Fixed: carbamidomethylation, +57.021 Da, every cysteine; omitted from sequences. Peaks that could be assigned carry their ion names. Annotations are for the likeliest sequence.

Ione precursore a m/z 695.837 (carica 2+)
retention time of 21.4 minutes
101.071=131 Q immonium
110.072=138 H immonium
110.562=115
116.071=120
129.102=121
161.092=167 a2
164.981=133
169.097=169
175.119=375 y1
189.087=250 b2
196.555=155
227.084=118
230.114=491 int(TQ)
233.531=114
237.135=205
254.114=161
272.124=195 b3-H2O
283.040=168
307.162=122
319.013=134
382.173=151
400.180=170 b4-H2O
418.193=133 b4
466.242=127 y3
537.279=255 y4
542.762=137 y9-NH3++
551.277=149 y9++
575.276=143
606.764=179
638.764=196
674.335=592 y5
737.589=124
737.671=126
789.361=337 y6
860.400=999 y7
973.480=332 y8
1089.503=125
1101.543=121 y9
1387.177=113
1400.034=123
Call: STTQIADHAYQR (confident, 99%)
Modifications: none
Elemental formula: C58H91N19O21
Calculated monoisotopic mass: 1389.6637 Da
Share of listed intensity explained: 62%
Backbone bonds with an ion: 9 of 11
From protein: Exocyst complex component Sec8 (EXOC4, A0A671Z1S1)
Species: Sparus aurata
Order not shown by the fragments: S1-T2, Y10-Q11

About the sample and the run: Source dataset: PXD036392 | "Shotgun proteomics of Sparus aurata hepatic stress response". Organism: Sparus aurata. Cleaved with trypsin. Acquired on Q Exactive.